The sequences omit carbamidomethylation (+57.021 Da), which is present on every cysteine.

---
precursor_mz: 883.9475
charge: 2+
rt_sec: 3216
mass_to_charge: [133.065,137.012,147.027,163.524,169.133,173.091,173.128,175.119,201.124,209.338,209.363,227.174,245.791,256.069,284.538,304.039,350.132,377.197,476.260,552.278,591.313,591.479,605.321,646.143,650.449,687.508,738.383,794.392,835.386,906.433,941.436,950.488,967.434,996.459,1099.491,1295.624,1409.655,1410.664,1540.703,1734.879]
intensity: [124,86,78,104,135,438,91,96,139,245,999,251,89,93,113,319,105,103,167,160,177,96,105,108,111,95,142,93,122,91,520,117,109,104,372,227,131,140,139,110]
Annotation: 552.278: y5; 941.436: y8; 1099.491: y10; 1295.624: y12; 1409.655: y14; 1540.703: y15; 227.174: b2; 350.132: int. YEG; 1410.664: y14 13C
Likeliest peptide: ILMGGPVGTPYEGGQYK
P(correct): 0.90
Theoretical neutral mass: 1765.8709 Da; Error: +5.4 ppm; Intensity explained: 29%; Cleavages seen: 6 of 16; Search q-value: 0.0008; Taxon: Toxoplasma gondii; Observed mass: 1765.880 Da; Order taken from the database: P6-V7, G8-T9, P10-E12, G13-K17

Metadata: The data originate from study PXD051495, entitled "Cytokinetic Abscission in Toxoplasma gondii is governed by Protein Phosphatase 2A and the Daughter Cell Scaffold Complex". Organism of origin: Toxoplasma gondii. The study characterizes a predicted protein phosphatase 2A complex (PP2A-2) and Daughter Cell Scaffold proteins needed for cytokinetic abscission in Toxoplasma gondii tachyzoites. Co-immunoprecipitation of epitope-tagged PP2A-A2 (myc) and PP2A-C2 (Ty) from conditional knockdown strains, with the parental DiCre strain as control, was analysed by mass spectrometry to find interacting partners, in one biological replicate; the soluble input fraction was also analysed. enzyme=trypsin. What were the spectra measured on? Q Exactive HF.